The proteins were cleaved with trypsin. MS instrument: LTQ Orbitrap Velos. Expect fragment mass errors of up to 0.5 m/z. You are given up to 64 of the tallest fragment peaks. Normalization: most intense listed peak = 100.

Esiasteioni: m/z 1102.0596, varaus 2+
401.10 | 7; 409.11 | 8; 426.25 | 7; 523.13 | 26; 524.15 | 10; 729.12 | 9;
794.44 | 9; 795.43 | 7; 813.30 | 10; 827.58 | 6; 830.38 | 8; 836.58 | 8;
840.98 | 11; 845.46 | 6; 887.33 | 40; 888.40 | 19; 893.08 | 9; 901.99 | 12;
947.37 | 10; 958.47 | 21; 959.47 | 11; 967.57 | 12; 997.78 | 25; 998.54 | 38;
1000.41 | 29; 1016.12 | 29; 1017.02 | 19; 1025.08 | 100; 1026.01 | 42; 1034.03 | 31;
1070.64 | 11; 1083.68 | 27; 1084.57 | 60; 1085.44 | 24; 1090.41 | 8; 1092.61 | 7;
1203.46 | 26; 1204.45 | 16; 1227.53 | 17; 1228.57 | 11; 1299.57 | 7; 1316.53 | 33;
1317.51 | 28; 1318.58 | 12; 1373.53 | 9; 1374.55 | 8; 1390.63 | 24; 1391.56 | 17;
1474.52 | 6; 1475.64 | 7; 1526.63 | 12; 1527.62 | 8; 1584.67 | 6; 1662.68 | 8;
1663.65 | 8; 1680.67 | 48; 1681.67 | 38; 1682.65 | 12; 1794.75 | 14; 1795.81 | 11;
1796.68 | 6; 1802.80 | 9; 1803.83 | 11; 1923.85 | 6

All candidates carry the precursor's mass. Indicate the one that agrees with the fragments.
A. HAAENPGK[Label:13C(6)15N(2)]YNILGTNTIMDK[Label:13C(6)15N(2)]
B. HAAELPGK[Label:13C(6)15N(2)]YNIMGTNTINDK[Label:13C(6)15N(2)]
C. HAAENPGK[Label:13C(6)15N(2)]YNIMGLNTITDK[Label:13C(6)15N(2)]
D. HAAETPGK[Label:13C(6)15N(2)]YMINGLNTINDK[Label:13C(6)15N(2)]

A: HAAENPGK[Label:13C(6)15N(2)]YNILGTNTIMDK[Label:13C(6)15N(2)]. Matching b and y ions: 28 for A, 15 for B, 18 for C and 7 for D.

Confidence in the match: 0.99
What each peak is: 401.10 is y3 | 409.11 is b4 | 523.13 is b5 | 524.15 is b5+i | 729.12 is y6 | 813.30 is b8 | 830.38 is y7 | 840.98 is y15^2 | 845.46 is b16^2 | 887.33 is y8 | 888.40 is y8+i | 901.99 is b17^2 | 958.47 is b9-H2O or b18-H2O^2 | 967.57 is b18^2 | 1000.41 is y9 | 1025.08 is b19^2 | 1034.03 is y19^2 | 1090.41 is b10 | 1203.46 is b11 | 1204.45 is b11+i | 1227.53 is y11 | 1228.57 is y11+i | 1299.57 is b12-NH3 | 1316.53 is b12 | 1317.51 is b12+i | 1373.53 is b13 or y12-NH3 | 1390.63 is y12 | 1391.56 is y12+i | 1474.52 is b14 | 1475.64 is b14+i | 1526.63 is y13 | 1527.62 is y13+i | 1662.68 is y15-H2O | 1663.65 is y15-H2O+i | 1680.67 is y15 | 1681.67 is y15+i | 1794.75 is y16 | 1795.81 is y16+i | 1802.80 is b17 | 1803.83 is b17+i | 1923.85 is y17